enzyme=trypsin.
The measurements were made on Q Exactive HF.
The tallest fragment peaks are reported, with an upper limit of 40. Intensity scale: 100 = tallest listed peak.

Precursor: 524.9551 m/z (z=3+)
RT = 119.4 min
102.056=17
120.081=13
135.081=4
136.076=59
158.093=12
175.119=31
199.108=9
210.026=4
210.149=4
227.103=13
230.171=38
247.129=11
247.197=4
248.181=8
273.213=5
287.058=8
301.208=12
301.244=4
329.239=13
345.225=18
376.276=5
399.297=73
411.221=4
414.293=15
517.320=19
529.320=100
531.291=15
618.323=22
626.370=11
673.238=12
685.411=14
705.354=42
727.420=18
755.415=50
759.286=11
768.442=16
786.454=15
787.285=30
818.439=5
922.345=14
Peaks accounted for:
b3: 529.320
b5: 755.415
y7: 705.354
tag ion: 230.171
y1: 175.119
y6: 618.323
a5: 727.420
y3: 345.225
E immonium: 102.056
b2: 414.293
y5: 531.291
internal PE: 227.103
b1: 301.208
y1-NH3: 158.093
b4: 626.370
internal PE-CO: 199.108
y8: 818.439
a1: 273.213
Possible sequences:
1) [TMT6plex]-ALDPEISSGEGLR (confidence 99%)
Elemental formula: C64[13C]4H114N17[15N]O24 | Share of listed intensity explained: 56% | Cleavages seen: 10 of 12